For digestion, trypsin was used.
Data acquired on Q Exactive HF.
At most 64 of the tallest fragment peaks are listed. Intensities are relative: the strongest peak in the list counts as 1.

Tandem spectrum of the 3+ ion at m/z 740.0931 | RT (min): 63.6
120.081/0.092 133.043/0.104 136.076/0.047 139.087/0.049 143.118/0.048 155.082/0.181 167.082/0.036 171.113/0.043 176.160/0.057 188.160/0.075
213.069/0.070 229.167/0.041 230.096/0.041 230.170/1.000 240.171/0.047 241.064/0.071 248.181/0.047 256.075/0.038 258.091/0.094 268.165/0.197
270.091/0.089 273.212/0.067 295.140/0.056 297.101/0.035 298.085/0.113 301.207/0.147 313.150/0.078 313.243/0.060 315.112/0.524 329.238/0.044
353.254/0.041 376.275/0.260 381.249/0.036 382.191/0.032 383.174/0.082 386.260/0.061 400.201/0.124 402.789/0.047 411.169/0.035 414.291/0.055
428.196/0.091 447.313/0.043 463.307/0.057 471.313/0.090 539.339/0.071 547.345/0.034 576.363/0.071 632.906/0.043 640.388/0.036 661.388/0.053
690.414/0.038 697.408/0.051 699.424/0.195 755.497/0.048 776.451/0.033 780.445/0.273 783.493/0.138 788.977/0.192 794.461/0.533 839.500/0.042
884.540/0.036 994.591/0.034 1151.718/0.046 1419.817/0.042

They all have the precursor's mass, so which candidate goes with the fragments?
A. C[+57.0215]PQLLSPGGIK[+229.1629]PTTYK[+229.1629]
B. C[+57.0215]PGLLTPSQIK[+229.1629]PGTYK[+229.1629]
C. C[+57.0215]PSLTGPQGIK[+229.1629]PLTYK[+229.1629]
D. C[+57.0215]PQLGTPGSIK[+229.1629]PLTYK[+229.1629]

Answer: B

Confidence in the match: confident
Peaks accounted for:
y1 376.275
y2 539.339
y3 640.388
y4 697.408
y5 794.461
y6 1151.718
y6^2 576.363
y7^2 632.906
y10^2 788.977
y11^2 839.500
b2 258.091
b3 315.112
b4 428.196
y5-H2O 776.451
b3-H2O 297.101
a1 133.043
a2 230.096
a4 400.201
PGL internal 268.165
PSQ-H2O internal 295.140
PSQ internal 313.150
PGLL internal 381.249
PSQIK[+229.1629] internal 783.493
Imm-Y 136.076
tag ion 230.170